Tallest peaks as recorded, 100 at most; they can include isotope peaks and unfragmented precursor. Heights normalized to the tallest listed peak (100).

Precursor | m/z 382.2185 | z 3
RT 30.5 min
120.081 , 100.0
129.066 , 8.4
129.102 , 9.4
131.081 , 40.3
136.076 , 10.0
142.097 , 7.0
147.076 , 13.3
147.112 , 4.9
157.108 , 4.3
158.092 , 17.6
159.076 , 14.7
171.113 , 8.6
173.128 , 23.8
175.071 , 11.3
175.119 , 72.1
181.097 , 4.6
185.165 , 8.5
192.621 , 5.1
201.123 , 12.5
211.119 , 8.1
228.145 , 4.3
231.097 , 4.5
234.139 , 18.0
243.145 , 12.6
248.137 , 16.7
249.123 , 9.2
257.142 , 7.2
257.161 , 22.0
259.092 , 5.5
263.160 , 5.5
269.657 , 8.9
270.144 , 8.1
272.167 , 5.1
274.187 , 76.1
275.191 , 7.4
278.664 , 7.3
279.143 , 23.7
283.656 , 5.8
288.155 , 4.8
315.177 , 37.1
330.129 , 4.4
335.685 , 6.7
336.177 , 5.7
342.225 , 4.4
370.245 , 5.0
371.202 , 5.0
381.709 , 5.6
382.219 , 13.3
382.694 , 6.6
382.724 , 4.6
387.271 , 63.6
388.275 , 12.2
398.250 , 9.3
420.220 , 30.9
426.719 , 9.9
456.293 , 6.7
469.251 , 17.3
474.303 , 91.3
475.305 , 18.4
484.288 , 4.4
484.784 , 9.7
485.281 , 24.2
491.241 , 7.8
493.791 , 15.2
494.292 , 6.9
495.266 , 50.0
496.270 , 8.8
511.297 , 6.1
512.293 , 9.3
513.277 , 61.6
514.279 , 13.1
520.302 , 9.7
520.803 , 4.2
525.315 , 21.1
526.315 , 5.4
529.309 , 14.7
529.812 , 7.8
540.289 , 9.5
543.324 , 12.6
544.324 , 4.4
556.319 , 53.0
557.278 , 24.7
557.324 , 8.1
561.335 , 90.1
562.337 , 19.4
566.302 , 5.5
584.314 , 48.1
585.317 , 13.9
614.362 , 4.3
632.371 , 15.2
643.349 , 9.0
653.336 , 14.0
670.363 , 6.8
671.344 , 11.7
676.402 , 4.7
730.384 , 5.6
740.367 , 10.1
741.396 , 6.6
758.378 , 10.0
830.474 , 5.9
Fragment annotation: 175.12: y1+ +R, 274.19: y2+ +V, 387.27: y3+ +L, 474.30: y4+ +S, 561.34: y5+ +S, 632.37: y6+ +A, 830.47: y8+ +PT, 493.79: y9++ +R, 529.31: y10++ +A, 159.08: b2+ +SA, 315.18: b3+ +R, 158.09: b3++, 513.28: b5+ +PT, 257.14: b5++, 584.31: b6+ +A, 671.34: b7+ +S, 336.18: b7++, 758.38: b8+ +S, 157.11: y1-H2O+, 257.16: y2-NH3+, 370.25: y3-NH3+, 456.29: y4-H2O+, 543.32: y5-H2O+, 272.17: y5-H2O++, 614.36: y6-H2O+, 484.78: y9-H2O++, 485.28: y9-NH3++, 520.30: y10-H2O++, 495.27: b5-H2O+, 248.14: b5-H2O++, 566.30: b6-H2O+, 283.66: b6-H2O++, 653.34: b7-H2O+, 740.37: b8-H2O+, 131.08: a2+, 556.32: a6+, 643.35: a7+, 730.38: a8+, 382.22: parent+++, 147.08: internal-SS-CO, 173.13: internal-SL-CO, 175.07: internal-SS, 201.12: internal-SL, 228.15: internal-AR, 270.14: internal-PTA, 288.16: internal-SSL, 275.19: y2+ M+1, 388.28: y3+ M+1, 475.31: y4+ M+1, 494.29: y9++ M+1, 496.27: b5-H2O+ M+1, 514.28: b5+ M+1, 520.80: y10-H2O++ M+1, 529.81: y10++ M+1, 544.32: y5-H2O+ M+1, 557.32: a6+ M+1, 562.34: y5+ M+1, 585.32: b6+ M+1
Putative IDs:
#1 SARPTASSLVR (99%)
Monoisotopic mass: 1143.6360 Da
Mass error: -2.0 ppm
Share of listed intensity explained: 71%
Bond coverage: 9 of 10
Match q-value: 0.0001
Order not shown by the fragments: P4-T5
Apparently also in the isolation window: FEEALHGTSR, charge 3, m/z 382.86; its peaks: 420.22: y4+, 557.28: y5+, 670.36: y6+, 741.40: y7+

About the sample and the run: Sample: Marchantia polymorpha. Proteolysis was carried out with trypsin. Setup: Orbitrap Exploris 480, HCD.